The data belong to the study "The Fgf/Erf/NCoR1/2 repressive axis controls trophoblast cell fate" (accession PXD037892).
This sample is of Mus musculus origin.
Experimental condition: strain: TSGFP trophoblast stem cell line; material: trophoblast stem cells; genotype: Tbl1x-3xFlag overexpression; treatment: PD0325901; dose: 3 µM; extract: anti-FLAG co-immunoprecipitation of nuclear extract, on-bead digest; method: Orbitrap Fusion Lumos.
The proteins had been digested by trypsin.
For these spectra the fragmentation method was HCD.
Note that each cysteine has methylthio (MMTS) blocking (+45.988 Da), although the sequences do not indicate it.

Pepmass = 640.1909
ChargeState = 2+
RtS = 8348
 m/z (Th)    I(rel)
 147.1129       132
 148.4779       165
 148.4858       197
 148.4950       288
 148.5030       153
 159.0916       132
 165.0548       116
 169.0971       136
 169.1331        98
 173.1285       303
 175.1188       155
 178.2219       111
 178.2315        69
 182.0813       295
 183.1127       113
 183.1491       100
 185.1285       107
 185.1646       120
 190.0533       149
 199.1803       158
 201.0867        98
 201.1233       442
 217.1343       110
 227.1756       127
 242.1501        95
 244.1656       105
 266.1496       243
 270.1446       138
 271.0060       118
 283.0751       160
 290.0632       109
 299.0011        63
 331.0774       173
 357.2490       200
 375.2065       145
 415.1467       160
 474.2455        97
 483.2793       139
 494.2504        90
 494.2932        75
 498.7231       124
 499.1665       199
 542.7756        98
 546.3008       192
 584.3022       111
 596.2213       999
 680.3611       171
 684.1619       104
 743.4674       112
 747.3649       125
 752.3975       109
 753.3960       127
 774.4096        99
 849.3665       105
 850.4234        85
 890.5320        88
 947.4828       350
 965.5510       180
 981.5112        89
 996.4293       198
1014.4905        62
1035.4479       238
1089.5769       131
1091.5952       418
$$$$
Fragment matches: 182.0813 (y1 +Y) | 331.0774 (y2 +C) | 499.1665 (y4 +PA) | 596.2213 (y5 +P) | 299.0011 (b2 +CC) | 684.1619 (b6) | 271.0060 (a2)
Potential peptides:
1) CCAEANPPACY (confidence 99%)
Monoisotopic mass: 1278.3670 Da
Mass error: +0.2 ppm
Explained intensity: 19%
Cleavages seen: 5 of 10
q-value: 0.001
Precursor neutral mass: 1278.367 Da
Cleavage: one end was not made by the enzyme